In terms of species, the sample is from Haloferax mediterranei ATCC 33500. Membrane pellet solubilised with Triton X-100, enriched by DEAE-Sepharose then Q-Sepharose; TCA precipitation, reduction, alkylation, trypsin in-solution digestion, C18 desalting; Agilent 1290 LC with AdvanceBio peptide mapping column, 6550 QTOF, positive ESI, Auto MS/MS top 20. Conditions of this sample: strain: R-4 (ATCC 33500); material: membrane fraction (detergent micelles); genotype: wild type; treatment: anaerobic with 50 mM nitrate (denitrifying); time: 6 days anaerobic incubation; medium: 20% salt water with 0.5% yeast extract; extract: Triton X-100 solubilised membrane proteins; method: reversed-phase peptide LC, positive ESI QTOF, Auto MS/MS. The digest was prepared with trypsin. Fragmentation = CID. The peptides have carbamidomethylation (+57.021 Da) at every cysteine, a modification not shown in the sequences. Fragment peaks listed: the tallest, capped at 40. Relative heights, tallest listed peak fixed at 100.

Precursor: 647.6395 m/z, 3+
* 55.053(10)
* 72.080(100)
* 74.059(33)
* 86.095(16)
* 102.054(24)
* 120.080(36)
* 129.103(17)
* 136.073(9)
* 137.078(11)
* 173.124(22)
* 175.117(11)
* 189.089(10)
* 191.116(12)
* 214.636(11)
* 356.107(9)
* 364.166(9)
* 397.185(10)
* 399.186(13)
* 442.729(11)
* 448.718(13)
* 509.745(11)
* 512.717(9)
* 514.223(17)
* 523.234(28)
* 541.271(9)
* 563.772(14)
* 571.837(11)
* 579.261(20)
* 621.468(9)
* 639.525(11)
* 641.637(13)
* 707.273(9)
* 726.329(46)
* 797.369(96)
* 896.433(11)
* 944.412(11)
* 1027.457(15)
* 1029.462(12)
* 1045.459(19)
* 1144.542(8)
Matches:
1. KVEVDEEDTVAFDETSK (confidence 90%)
Molecular formula: C82H129N19O35
Error: +3.5 ppm
Explained intensity: 70%
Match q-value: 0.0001
Neutral mass: 1939.897 Da
Peak identities: {"y1 2+": 74.059, "y5": 579.261, "y6": 726.329, "y7": 797.369, "y7 2+": 399.186, "y8": 896.433, "y8 2+": 448.718, "b8": 944.412, "b9": 1045.459, "b9 2+": 523.234, "b10": 1144.542, "y1-H2O": 129.103, "b9-H2O": 1027.457, "b9-H2O 2+": 514.223, "b10-H2O 2+": 563.772, "parent-H2O 3+": 641.637, "imm V": 72.080, "imm E": 102.054, "imm F": 120.080}